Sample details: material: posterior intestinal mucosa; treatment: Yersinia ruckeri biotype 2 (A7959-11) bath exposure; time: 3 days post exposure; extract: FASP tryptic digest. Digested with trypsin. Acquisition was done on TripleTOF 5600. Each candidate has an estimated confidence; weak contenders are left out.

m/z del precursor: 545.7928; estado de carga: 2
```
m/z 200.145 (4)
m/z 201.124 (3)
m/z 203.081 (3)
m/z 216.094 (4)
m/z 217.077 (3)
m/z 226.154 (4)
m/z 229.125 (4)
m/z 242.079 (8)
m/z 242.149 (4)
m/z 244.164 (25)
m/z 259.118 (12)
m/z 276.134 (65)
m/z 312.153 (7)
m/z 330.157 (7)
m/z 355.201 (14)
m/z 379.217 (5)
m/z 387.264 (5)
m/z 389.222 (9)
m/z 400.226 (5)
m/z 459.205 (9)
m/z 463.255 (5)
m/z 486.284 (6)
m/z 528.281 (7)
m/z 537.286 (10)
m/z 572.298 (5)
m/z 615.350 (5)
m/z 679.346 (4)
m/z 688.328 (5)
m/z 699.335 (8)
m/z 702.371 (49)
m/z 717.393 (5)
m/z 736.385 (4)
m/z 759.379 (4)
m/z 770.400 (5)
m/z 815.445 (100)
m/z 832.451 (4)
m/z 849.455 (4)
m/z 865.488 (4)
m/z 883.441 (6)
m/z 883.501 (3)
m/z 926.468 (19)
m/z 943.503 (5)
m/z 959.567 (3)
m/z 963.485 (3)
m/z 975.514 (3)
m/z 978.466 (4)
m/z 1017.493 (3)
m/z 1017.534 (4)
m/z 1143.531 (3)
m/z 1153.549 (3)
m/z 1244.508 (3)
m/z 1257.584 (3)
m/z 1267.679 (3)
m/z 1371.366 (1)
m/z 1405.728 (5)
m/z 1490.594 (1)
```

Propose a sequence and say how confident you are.
FQISEIEPK
Match confidence: 0.99
Also possible: none

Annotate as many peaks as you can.
815.445 y7, 276.134 b2, 702.371 y6, 244.164 y2, 926.468 b8-H2O, 355.201 y3-H2O, 537.286 prec-NH3^2+, 389.222 b3, 459.205 internal SEIE, 486.284 y4, 463.255 y8-H2O^2+, 943.503 y8, 226.154 y2-H2O, 242.149 internal QI

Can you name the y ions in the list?
y2, y4, y6, y7 and y8.

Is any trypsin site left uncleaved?
Zero.

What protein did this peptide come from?
N-terminal amino-acid N(alpha)-acetyltransferase NatA (W5S4C0), residues 128 to 136 (shared; other genes: 4).